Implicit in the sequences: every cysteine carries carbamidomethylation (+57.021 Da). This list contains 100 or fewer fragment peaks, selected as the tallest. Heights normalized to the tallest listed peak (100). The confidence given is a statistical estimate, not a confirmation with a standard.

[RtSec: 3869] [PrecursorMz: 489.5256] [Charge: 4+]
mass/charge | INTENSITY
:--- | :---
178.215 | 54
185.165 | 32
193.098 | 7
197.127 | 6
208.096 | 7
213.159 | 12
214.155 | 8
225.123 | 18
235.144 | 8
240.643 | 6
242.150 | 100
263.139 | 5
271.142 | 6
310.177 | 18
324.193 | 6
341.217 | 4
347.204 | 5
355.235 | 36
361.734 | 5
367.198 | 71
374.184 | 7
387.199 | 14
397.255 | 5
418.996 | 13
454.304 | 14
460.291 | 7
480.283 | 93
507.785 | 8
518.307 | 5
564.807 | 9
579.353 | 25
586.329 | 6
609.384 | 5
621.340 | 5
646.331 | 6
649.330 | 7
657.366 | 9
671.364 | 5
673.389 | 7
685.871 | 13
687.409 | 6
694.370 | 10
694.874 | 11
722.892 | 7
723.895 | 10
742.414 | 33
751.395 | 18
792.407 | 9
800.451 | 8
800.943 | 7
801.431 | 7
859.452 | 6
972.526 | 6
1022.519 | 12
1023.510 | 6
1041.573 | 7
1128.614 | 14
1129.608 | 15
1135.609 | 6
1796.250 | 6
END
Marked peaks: 185.17 = internal LV-CO, 213.16 = internal LV, 214.16 = a2, 225.12 = b2-NH3, 235.14 = internal YV-CO, 240.64 = y4^2, 242.15 = b2, 263.14 = internal YV, 310.18 = y2, 341.22 = internal QLV, 355.24 = b3, 367.20 = y3, 374.18 = internal MK(gg), 387.20 = internal K(gg)SG, 454.30 = b4, 480.28 = y4, 564.81 = y9^2, 579.35 = y5, 685.87 = y10^2, 742.41 = y6, 751.40 = y11^2, 1041.57 = y8, 1128.61 = y9, 1129.61 = y9 isotope
Putative peptide: LQLVMK(gg)SGK(gg)YVLGYK
Confidence in the match: 90%
Other possibilities: none
Formula: C89H147N23O24S
Theoretical neutral mass: 1954.0710 Da
Mass error: +1.2 ppm
Source protein: Large ribosomal subunit protein eL30 (RPL30, P62888)
Location: 18-32
Species: Homo sapiens
Stretches of unproven order: L1-Q2, G8-K9, Y14-K15

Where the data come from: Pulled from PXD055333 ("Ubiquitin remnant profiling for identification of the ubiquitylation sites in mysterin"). The sample was prepared from Homo sapiens. Conditions of this sample: strain: HEK293T; material: cells; genotype: mysterin RING finger and RZ finger mutant (H4014N/H4509A) overexpression; extract: K-ε-GG ubiquitin remnant peptide enrichment. The protease here was trypsin. Peptides were fragmented with HCD and the spectra were recorded on Orbitrap Fusion Lumos.